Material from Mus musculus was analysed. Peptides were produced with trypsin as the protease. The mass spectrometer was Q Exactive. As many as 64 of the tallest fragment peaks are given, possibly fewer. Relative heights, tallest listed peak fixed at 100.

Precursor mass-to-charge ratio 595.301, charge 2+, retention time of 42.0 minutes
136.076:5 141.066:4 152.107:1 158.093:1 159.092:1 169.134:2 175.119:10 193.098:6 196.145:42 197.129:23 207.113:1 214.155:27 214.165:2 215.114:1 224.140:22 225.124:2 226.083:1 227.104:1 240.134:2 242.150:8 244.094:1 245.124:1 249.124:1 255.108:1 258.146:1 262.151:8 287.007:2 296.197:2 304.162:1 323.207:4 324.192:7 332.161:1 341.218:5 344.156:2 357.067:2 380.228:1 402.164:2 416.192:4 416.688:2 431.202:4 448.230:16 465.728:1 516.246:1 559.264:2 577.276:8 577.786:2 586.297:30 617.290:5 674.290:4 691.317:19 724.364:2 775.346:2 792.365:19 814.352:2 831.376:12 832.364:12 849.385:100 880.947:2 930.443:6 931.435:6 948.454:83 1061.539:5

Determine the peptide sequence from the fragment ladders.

The neutral mass is 1188.587 Da for the 2+ precursor at m/z 595.301.

y ladder from the C-terminus, baseline water + proton = 19.018:
y1 175.119: +156.101 = R
y2 262.151: +87.032 = S
y3 448.230: +186.079 = W
y4 577.276: +129.046 = E
y5 691.317: +114.041 = N
y6 792.365: +101.048 = T
y7 849.385: +57.020 = G
y8 948.454: +99.069 = V
y9 1061.539: +113.085 = L/I
Remainder from the last y ion to MH+: 128.06 = Q

b ions read from the N-terminal end; the starting point is a proton (1.007):
b2 242.150: +241.143 = possibly L/I + Q (order not shown)
b3 341.218: +99.068 = V

Match: QLVGTNEWSR, calculated mass 1188.589 Da. The masses do not tell L from I, so that choice is not read from the ladders.

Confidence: 99%
Labelled peaks: 158.093 is y1-17, 159.092 is immonium W, 175.119 is y1, 214.155 is a2, 224.140 is b2-18, 225.124 is b2-17, 226.083 is internal NE-18, 240.134 is internal VGT-18, 242.150 is b2, 244.094 is internal NE, 245.124 is y2-17, 258.146 is internal VGT, 262.151 is y2, 323.207 is b3-18, 324.192 is b3-17, 341.218 is b3, 380.228 is b4-18, 402.164 is internal GTNE, 416.192 is y7-18^2+, 416.688 is y7-17^2+, 431.202 is y3-17, 448.230 is y3, 465.728 is y8-18^2+, 559.264 is y4-18, 577.276 is y4, 586.297 is precursor-18^2+, 674.290 is y5-17, 691.317 is y5, 724.364 is b7-18, 792.365 is y6, 831.376 is y7-18, 832.364 is y7-17, 849.385 is y7, 930.443 is y8-18, 931.435 is y8-17, 948.454 is y8, 1061.539 is y9